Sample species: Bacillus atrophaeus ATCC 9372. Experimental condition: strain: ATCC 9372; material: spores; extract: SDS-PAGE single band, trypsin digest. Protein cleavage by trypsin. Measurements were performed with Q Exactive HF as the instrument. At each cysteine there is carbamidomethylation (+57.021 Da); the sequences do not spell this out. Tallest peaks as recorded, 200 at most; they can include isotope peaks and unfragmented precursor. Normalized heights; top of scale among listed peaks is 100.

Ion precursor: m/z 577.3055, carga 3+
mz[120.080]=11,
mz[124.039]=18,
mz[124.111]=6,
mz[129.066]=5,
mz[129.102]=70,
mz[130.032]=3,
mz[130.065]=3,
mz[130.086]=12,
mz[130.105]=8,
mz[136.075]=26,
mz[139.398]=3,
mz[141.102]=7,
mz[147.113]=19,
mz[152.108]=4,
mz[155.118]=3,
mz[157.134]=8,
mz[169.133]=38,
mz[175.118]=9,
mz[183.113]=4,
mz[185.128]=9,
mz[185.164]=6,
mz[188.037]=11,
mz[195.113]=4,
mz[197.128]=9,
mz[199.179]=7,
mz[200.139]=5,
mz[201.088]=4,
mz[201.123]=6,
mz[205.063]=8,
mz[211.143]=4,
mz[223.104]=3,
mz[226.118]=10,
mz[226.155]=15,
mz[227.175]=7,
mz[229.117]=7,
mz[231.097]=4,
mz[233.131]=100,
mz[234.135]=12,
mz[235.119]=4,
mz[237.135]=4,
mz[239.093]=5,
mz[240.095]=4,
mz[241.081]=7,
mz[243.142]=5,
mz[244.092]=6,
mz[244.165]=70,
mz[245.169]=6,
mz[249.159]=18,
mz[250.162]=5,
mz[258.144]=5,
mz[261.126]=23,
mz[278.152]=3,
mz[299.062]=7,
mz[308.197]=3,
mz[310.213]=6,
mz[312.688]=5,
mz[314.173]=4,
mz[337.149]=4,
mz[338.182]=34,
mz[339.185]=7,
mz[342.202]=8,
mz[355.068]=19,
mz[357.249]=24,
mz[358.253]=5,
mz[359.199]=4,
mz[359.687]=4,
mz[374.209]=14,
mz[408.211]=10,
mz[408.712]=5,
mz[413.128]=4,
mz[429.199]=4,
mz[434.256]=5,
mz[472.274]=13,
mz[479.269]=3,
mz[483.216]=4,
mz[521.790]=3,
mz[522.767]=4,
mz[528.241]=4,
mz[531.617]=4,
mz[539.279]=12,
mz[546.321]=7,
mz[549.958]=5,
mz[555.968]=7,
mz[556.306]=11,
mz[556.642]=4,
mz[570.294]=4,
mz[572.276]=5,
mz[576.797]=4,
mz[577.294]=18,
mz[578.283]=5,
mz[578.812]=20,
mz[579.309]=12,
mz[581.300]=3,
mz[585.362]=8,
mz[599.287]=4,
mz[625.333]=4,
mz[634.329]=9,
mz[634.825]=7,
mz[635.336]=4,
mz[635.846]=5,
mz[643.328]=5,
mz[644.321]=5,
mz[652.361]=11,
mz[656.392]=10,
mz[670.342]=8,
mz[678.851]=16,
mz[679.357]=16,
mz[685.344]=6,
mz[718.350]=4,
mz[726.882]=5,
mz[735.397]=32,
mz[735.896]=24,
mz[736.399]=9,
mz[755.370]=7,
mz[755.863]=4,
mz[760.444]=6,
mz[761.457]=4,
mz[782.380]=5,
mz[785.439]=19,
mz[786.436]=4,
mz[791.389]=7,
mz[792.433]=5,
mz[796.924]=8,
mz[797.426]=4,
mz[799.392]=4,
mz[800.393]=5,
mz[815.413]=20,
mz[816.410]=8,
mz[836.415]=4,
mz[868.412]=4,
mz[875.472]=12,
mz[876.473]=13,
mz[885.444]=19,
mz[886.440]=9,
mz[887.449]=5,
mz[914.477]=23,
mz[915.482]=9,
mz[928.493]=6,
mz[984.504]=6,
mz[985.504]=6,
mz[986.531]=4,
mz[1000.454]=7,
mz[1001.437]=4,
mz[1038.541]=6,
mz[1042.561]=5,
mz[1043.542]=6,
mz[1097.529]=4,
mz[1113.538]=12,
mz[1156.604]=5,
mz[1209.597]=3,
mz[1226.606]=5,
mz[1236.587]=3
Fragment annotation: 147.113 = y1 +K; 244.165 = y2 +P; 357.249 = y3 +L; 472.274 = y4 +D; 585.362 = y5 +I; 656.392 = y6 +A; 785.439 = y7 +E; 914.477 = y8 +E; 1042.561 = y9 +K; 521.790 = y9^2+; 1156.604 = y10 +N; 643.328 = y11^2+ +E; 678.851 = y12^2+ +A; 735.397 = y13^2+ +L; 261.126 = b2 +M[Oxidation]I; 374.209 = b3 +L; 129.102 = y1-H2O; 130.086 = y1-NH3; 226.155 = y2-H2O; 570.294 = y10-NH3^2+; 634.329 = y11-H2O^2+; 670.342 = y12-NH3^2+; 726.882 = y13-NH3^2+; 197.128 = b2-CH4SO; 310.213 = b3-CH4SO; 799.392 = b7-NH3; 233.131 = a2; 555.968 = precursor-CH4SO^3+; 314.173 = internal LAE; 342.202 = internal IDL; 429.199 = internal EAID; 234.135 = a2 iso1; 245.169 = y2 iso1; 358.253 = y3 iso1; 556.306 = precursor-CH4SO^3+ iso1; 556.642 = precursor-CH4SO^3+ iso2; 634.825 = y11-H2O^2+ iso1; 679.357 = y12^2+ iso1; 735.896 = y13^2+ iso1; 736.399 = y13^2+ iso2; 786.436 = y7 iso1; 915.482 = y8 iso1
Hits: {"M[Oxidation]ILAENKEEAIDLPK": 0.99}
Mods: oxidation on M1
Molecular formula: C75H128N18O26S
Calculated monoisotopic mass: 1728.8968 Da
Precursor mass error: -1.2 ppm
Share of listed intensity explained: 45%
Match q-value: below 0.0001
Source protein: Phosphoglucomutase (BATR1942_02255, A0ABN3Z9K5)